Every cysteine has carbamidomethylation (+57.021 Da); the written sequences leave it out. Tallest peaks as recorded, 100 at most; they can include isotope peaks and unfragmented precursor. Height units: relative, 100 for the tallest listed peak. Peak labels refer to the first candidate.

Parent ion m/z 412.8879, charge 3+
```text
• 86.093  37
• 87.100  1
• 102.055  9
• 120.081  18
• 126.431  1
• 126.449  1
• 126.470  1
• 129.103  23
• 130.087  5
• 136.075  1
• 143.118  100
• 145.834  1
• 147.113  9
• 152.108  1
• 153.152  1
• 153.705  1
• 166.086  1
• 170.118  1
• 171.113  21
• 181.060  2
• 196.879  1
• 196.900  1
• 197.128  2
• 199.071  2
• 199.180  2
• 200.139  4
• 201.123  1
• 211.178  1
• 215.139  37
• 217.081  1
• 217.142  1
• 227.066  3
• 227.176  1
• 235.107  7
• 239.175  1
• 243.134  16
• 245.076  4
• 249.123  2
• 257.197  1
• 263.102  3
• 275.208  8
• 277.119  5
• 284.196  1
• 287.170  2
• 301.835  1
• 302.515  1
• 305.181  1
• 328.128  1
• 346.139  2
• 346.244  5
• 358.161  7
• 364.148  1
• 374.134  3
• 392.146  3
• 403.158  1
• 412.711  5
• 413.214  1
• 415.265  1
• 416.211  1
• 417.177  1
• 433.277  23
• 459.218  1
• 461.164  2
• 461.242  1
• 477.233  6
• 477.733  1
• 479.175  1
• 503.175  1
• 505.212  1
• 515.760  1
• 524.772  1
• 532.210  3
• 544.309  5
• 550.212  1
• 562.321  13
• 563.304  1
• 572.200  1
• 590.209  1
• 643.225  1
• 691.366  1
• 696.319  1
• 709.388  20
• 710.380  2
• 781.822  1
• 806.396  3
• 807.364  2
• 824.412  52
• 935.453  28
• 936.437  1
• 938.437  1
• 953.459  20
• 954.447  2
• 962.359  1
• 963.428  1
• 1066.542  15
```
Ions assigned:
147.113  y1 +K
275.208  y2 +K
346.244  y3 +A
433.277  y4 +S
217.142  y4^2+
562.321  y5 +E
709.388  y6 +F
824.412  y7 +D
953.459  y8 +E
477.233  y8^2+
1066.542  y9 +L
171.113  b2 +GL
284.196  b3 +L
129.103  y1-H2O
130.087  y1-NH3
257.197  y2-H2O
415.265  y4-H2O
544.309  y5-H2O
935.453  y8-H2O
936.437  y8-NH3
524.772  y9-H2O^2+
143.118  a2
199.071  internal-ES-H2O
199.180  internal-LL-CO
200.139  internal-AK
215.139  internal-LE-CO
217.081  internal-ES
227.066  internal-ED-H2O
227.176  internal-LL
235.107  internal-DF-CO
243.134  internal-LE
245.076  internal-ED
249.123  internal-FE-CO
263.102  internal-DF
277.119  internal-FE
287.170  internal-SAK
346.139  internal-FES-H2O
358.161  internal-LED
364.148  internal-FES
374.134  internal-EDF-H2O
392.146  internal-EDF
416.211  internal-ESAK
479.175  internal-DFES
102.055  E immonium
120.081  F immonium
477.733  y8^2+ isotope
Interpretation: GLLEDFESAKK
Posterior probability: 0.99
PTMs: none
Molecular formula: C55H89N13O19
Calculated monoisotopic mass: 1235.6398 Da
Cleavages seen: 9 of 10
Protein match: cysteine--tRNA ligase (SMACR_03362, A0A8S8ZV43)
Location: 540-550
Protein's organism: Sordaria macrospora
Precursor neutral mass: 1235.642 Da
Order taken from the database: G1-L2

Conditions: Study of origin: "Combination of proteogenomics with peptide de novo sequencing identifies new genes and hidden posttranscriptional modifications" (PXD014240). The biological source of the sample is Sordaria macrospora. Recorded for this sample: strain: R19027 (wild type); genotype: wild type; genome: PRJNA391581; material: mycelium; time: 7 days; medium: BMM liquid medium; method: trypsin digestion, pH 8. The protease used was trypsin.